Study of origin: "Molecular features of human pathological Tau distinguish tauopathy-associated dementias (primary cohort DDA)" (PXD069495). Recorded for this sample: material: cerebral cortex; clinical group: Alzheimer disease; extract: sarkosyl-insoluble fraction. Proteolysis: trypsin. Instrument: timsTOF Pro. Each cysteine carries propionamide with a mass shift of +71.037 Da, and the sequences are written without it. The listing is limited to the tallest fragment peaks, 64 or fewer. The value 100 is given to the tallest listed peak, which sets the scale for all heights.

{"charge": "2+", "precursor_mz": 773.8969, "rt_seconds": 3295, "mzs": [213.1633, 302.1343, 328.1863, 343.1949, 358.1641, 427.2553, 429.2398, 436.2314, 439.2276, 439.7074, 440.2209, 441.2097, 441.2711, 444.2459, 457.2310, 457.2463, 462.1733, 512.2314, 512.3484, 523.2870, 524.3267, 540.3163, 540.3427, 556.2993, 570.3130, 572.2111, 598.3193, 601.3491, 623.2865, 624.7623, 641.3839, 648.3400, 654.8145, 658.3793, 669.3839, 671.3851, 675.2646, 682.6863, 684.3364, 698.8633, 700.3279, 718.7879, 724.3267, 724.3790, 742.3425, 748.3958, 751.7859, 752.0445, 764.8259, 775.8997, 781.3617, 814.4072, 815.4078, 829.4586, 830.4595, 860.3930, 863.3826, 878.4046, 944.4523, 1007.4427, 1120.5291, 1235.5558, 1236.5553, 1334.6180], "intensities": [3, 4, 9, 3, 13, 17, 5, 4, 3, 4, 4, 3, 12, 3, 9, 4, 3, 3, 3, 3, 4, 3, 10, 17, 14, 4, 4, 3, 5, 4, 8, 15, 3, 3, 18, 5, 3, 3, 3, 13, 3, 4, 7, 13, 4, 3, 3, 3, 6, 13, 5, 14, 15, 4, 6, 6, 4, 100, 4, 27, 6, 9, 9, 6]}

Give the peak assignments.
213.1633 b(2)
302.1343 internal-DSV
328.1863 internal-LVD
358.1641 internal-DLE
427.2553 b(4)
439.7074 y(8)^2
441.2711 internal-LVDL
457.2310 internal-VDLE
512.3484 a(5)
540.3427 b(5)
623.2865 y(5)
641.3839 a(6)
669.3839 b(6)
724.3267 y(6)
781.3617 y(7)
814.4072 y(8)-64
860.3930 y(8)-18
878.4046 y(8)
1007.4427 y(9)
1120.5291 y(10)
1235.5558 y(11)
1236.5553 y(11) isotope
1334.6180 y(12)

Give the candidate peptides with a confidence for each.
VLVDLEPGTM(ox)DSVR (prob. 99%)

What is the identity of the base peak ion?
The peak at m/z 878.4046 is y(8): the last 8 residues (PGTMDSVR), charge 1+.